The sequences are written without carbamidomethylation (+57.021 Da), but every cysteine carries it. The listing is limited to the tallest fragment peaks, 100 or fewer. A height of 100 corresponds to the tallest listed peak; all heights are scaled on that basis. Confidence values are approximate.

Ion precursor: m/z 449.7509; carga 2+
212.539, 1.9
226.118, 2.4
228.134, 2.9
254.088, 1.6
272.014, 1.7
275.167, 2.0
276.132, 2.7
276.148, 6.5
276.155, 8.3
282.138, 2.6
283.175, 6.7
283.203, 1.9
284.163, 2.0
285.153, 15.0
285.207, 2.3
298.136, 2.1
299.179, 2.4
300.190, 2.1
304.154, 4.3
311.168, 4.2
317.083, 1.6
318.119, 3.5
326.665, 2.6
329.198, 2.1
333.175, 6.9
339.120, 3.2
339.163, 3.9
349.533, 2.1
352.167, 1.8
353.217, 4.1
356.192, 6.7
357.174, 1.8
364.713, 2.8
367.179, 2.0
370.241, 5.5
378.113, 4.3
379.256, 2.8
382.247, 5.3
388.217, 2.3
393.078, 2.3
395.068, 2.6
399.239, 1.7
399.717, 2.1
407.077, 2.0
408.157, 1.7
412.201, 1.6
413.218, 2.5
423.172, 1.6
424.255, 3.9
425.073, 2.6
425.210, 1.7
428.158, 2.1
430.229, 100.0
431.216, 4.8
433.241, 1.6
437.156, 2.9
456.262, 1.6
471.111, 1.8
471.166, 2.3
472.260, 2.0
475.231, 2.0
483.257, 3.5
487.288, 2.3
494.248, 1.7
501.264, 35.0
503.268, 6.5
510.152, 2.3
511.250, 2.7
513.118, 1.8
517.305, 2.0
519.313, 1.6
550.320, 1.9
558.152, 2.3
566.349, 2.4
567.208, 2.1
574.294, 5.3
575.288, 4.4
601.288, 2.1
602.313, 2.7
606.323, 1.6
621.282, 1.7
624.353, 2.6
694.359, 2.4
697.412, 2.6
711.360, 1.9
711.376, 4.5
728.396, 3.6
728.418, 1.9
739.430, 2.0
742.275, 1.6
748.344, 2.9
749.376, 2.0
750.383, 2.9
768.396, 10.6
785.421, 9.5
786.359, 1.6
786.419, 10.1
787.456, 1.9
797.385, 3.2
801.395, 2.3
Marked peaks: y2 276.155; y3 333.175; y4 430.229; y5 501.264; y7 728.396; y8 785.421; b3 285.153; y5-H2O 483.257; y7-NH3 711.360; y7-NH3(2+) 356.192; y8-NH3 768.396; b7-NH3 606.323; APG internal 226.118; NL internal 228.134; PGK internal 283.175
First choice: IGNLAPGKE
Est. probability: 0.99
Precursor error: -5.3 ppm | Explained intensity: 48% | Cleavages seen: 7 of 8 | From protein: Guanine deaminase (CCNA_02699, A0A0H3CCV3) | Residues: 367-375 | Protein's organism: Caulobacter vibrioides | Neutral mass: 897.487 Da | Order taken from the database: K8-E9

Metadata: Sample from Caulobacter vibrioides NA1000. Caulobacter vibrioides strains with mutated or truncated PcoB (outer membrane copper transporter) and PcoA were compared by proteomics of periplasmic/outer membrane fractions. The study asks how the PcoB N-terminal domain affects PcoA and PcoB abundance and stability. Conditions of this sample: strain: NA1000; medium: PYE. Digestion: trypsin. Acquired on timsTOF Pro.